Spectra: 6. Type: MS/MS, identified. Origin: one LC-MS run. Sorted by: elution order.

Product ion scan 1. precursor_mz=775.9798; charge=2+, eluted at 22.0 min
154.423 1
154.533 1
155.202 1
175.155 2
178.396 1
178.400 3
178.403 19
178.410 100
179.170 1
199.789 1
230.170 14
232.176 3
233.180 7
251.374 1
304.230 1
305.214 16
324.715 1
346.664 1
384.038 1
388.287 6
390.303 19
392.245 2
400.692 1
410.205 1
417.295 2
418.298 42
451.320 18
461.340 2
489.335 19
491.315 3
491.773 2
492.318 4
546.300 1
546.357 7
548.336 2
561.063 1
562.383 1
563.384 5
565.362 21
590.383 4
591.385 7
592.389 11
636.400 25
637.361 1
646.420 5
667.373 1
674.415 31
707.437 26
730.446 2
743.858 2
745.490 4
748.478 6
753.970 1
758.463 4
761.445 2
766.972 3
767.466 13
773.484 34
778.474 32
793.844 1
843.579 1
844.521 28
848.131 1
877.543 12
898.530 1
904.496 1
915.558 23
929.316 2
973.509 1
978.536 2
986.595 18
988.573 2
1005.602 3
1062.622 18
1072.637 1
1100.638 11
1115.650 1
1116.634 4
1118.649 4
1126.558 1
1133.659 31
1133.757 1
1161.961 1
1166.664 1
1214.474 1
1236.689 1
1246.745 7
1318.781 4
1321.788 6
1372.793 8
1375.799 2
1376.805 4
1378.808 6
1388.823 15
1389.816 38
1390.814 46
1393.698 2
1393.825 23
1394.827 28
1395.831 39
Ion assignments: cleaved tag (305.214), a_1 (390.303), b_1 (418.298), y_1 (451.320), a_2 (461.340), b_2 (489.335), b_3 (546.357), y_2-NH3 (548.336), y_2 (565.362), y_3 (636.400), a_4 (646.420), b_4 (674.415), y_4 (707.437), a_5 (745.490), y_5-NH3 (761.445), precursor-H2O^2+ (766.972), precursor-NH3^2+ (767.466), b_5 (773.484), y_5 (778.474), b_6 (844.521), y_6 (877.543), b_7-NH3 (898.530), b_7 (915.558), b_8 (986.595), y_7-NH3 (988.573), y_7 (1005.602), y_8 (1062.622), a_9 (1072.637), b_9 (1100.638), y_9-NH3 (1116.634), y_9 (1133.659)
Candidates, best first:
#1 (+304.21)-IAGQVAAANK(+304.21) (0.99)
Monoisotopic mass: 1549.9437 Da
Share of listed intensity explained: 50%
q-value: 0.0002

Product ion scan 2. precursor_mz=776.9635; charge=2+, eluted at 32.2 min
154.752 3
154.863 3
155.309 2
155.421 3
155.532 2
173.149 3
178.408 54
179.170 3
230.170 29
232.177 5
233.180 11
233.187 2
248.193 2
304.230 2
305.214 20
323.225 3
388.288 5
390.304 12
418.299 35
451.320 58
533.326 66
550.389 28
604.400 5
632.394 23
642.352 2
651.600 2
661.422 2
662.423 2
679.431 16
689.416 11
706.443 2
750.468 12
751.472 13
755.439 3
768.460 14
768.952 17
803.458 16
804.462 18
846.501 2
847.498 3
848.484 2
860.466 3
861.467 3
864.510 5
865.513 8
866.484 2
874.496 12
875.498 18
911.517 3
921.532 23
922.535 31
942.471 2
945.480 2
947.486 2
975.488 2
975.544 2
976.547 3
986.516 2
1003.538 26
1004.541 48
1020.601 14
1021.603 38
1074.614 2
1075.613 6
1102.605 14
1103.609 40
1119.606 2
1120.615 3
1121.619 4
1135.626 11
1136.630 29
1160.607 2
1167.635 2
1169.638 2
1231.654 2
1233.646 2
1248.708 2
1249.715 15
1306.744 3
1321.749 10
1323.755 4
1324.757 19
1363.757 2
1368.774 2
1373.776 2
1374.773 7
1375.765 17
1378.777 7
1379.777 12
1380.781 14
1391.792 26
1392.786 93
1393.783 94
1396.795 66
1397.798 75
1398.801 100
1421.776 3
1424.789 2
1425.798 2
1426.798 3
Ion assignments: cleaved tag (305.214), a_1 (390.304), b_1 (418.299), y_1 (451.320), b_2 (533.326), y_2 (550.389), a_3 (604.400), b_3 (632.394), y_3-H2O (661.422), y_3 (679.431), b_4 (689.416), y_4 (750.468), b_5 (803.458), y_5-H2O (846.501), y_5 (864.510), b_6 (874.496), y_6 (921.532), a_7 (975.544), b_7-NH3 (986.516), b_7 (1003.538), y_7 (1020.601), a_8 (1074.614), b_8 (1102.605), y_8 (1135.626)
Candidates, best first:
#1 (+304.21)-LDVGNAEVK(+304.21) (0.99)
Monoisotopic mass: 1551.9118 Da
Share of listed intensity explained: 29%
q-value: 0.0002

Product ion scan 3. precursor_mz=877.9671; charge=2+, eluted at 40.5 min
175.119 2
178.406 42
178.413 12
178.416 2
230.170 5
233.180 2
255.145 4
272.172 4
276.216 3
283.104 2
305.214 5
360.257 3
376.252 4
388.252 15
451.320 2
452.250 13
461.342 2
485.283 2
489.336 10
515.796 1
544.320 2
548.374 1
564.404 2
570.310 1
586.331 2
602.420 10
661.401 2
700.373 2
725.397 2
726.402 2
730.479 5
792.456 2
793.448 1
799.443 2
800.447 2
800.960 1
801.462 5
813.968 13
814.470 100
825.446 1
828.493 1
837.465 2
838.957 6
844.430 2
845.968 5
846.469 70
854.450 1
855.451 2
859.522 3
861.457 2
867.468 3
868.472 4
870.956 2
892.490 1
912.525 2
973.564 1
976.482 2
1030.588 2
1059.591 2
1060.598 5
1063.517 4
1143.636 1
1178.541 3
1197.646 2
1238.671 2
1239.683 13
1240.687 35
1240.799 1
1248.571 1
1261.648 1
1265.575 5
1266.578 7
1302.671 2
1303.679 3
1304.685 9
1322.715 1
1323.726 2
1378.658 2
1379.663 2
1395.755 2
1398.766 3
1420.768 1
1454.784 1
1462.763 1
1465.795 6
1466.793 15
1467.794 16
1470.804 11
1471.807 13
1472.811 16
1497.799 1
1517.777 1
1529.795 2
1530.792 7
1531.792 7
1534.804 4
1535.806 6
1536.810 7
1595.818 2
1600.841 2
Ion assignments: y_1 (175.119), y_2-NH3 (255.145), y_2 (272.172), cleaved tag (305.214), b_1 (452.250), y_4 (485.283), y_5 (586.331), y_6 (700.373), y_7 (799.443), precursor-CH4SO^2+ (845.968), b_5-CH4SO (892.490), y_8 (912.525), y_9 (1059.591), y_11-CH4SO (1239.683), y_11 (1303.679)
Candidates, best first:
#1 (+304.21)-M(+15.99)PM(+15.99)FIVNTNVPR (0.90)
Monoisotopic mass: 1753.9180 Da
Share of listed intensity explained: 10%
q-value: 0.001

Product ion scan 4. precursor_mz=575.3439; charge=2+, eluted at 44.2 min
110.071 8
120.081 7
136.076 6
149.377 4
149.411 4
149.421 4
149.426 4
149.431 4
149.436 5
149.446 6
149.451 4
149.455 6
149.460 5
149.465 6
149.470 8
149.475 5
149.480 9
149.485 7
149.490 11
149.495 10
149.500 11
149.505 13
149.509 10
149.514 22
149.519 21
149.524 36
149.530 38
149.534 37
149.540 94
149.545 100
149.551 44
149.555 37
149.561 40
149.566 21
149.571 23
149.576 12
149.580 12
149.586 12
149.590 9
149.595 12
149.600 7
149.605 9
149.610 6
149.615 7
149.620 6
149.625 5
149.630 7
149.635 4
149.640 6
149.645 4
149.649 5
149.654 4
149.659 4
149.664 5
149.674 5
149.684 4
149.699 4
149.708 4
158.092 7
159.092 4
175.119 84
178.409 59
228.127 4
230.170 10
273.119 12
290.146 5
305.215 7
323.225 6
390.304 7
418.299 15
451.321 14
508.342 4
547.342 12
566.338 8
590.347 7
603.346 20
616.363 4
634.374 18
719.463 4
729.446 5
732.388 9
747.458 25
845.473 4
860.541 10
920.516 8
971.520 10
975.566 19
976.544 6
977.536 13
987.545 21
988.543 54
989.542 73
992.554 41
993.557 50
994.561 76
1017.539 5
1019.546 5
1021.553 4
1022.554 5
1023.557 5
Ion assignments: y_1-NH3 (158.092), y_1 (175.119), y_2-NH3 (273.119), y_2 (290.146), cleaved tag (305.215), a_1 (390.304), b_1 (418.299), b_2 (547.342), precursor-H2O^2+ (566.338), y_5 (603.346), b_3-H2O (616.363), b_3 (634.374), a_4 (719.463), b_4-H2O (729.446), y_6 (732.388), b_4 (747.458), b_5 (860.541), b_6 (975.566)
Candidates, best first:
#1 (+304.21)-IESLIDR (0.90)
#2 (+304.21)-IESLLDR (0.05)
Leucine and isoleucine cannot be told apart here.
Monoisotopic mass: 1148.6726 Da
Share of listed intensity explained: 17%
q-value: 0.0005

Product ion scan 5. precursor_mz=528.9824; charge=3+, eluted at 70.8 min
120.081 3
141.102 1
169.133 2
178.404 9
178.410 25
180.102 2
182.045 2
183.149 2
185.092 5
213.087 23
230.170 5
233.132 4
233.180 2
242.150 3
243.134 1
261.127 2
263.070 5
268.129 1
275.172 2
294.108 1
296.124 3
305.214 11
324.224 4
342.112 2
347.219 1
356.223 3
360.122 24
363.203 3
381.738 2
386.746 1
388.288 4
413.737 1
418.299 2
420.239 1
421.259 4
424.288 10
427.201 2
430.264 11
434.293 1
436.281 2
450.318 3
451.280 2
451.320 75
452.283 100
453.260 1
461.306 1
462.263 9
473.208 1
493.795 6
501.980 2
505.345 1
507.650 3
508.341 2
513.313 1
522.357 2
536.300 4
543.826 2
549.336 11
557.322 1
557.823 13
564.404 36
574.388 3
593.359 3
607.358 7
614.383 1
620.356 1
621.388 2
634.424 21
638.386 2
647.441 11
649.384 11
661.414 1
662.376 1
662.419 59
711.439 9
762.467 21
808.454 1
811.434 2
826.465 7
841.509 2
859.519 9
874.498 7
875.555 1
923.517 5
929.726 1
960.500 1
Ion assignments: immonium F (120.081), int(PD-CO) (185.092), int(PD) (213.087), int(M(+15.99)L-CO) (233.132), int(M(+15.99)L) (261.127), int(DM(+15.99)) (263.070), cleaved tag (305.214), y_3-CH4SO^2+ (324.224), y_3^2+ (356.223), int(PDM(+15.99)) (360.122), y_4-CH4SO^2+ (381.738), y_4^2+ (413.737), a_1 (424.288), y_5-CH4SO^2+ (430.264), y_1-NH3 (434.293), y_1 (451.320), b_1 (452.283), y_5-H2O^2+ (453.260), y_5^2+ (462.263), int(LPDM(+15.99)) (473.208), precursor-CH4SO^3+ (507.650), b_2 (549.336), y_2 (564.404), a_3 (634.424), y_3-CH4SO (647.441), b_3 (662.419), y_3 (711.439), y_4-CH4SO (762.467), y_4-H2O (808.454), y_4 (826.465), y_5-CH4SO (859.519), b_5 (874.498), y_5 (923.517)
Candidates, best first:
#1 (+304.21)-FPLPDM(+15.99)LK(+304.21) (0.99)
Monoisotopic mass: 1583.9242 Da
Share of listed intensity explained: 75%
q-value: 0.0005

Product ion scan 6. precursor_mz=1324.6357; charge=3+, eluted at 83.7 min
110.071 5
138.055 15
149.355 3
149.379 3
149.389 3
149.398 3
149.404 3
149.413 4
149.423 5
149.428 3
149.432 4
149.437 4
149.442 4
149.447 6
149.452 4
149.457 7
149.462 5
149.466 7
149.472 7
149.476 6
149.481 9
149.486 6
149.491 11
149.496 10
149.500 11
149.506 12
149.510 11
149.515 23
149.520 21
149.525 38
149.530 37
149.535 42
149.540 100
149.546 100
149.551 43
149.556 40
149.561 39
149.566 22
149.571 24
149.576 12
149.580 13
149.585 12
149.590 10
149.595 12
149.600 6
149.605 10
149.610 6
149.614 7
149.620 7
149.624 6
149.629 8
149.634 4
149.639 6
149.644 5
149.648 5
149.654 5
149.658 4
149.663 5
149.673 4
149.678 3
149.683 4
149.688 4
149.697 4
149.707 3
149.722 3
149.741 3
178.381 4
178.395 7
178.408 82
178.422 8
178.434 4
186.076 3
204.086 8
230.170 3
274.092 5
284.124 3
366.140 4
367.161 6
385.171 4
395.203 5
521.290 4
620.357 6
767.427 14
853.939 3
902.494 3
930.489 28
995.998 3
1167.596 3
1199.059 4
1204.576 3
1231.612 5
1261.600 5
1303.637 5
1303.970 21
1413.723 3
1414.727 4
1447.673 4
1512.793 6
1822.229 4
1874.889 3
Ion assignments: immonium H (110.071), y_3 (395.203), b_2 (521.290), b_3 (620.357), b_4 (767.427), b_13^2+ (853.939), a_5 (902.494), b_5 (930.489), y_10-CH4SO (1204.576), y_11-CH4SO (1261.600), b_10 (1413.723), b_10 isotope (1414.727), y_12-CH4SO (1447.673), b_11 (1512.793)
Candidates, best first:
#1 (+304.21)-SEVFYPGETVVHGPGEATAVEWGPNTWM(+15.99)VEYGR (0.90)
Monoisotopic mass: 3970.8797 Da
Share of listed intensity explained: 8%
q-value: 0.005

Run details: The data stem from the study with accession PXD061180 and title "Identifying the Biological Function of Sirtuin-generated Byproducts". The sample derives from Homo sapiens. Sample details: strain: HCT116; material: cell lysate; extract: soluble fraction after 48-58 °C heat gradient; multiplexed treatments: water control, O-acetyl-ADP-ribose, ADP-ribose, nicotinamide, NAD, AMP (1 mM each). Enzymatic digestion was performed using trypsin. The instrument in this experiment was Orbitrap Fusion Lumos; ions were fragmented by HCD.